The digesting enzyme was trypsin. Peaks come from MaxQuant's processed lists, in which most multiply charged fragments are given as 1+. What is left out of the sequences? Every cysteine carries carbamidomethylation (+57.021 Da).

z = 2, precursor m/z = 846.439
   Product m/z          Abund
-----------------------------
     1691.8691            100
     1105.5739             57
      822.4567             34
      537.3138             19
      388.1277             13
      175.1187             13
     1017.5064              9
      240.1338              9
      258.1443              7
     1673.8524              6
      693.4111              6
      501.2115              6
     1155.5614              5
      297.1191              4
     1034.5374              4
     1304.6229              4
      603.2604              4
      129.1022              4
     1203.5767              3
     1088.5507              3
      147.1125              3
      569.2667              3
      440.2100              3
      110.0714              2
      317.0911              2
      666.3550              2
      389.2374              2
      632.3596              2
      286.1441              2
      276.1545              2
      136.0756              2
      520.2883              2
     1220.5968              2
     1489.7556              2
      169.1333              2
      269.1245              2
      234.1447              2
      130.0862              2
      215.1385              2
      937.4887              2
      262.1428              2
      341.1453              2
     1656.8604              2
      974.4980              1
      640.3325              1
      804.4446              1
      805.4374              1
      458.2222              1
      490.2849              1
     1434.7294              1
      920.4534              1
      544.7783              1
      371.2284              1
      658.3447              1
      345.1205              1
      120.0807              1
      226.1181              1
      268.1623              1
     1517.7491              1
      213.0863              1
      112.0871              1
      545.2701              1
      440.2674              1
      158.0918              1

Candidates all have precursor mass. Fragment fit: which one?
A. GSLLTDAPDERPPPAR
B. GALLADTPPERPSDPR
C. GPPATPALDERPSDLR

(A)
Matches (b and y ions) = 14 for A, 2 for B and 3 for C.

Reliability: confident
Fragment assignments: imm(R-NH3) at 112.0871, y1-NH3 at 158.0918, y1 at 175.1187, int(PD) at 213.0863, int(LT) at 215.1385, b3-H2O at 240.1338, b3 at 258.1443, b4 at 371.2284, y5-NH3 at 520.2883, y5 at 537.3138, y10-NH3++ at 544.7783, b7-H2O at 640.3325, b7 at 658.3447, y6 at 693.4111, y7-H2O at 804.4446, y7-NH3 at 805.4374, y7 at 822.4567, y8-NH3 at 920.4534, y8 at 937.4887, y9-NH3 at 1017.5064, y9 at 1034.5374, y10-NH3 at 1088.5507, y10 at 1105.5739, b11 at 1155.5614, y11-NH3 at 1203.5767, y11 at 1220.5968, y12-NH3 at 1304.6229, y13 at 1434.7294, a15 at 1489.7556, b15 at 1517.7491, precursor at 1691.8691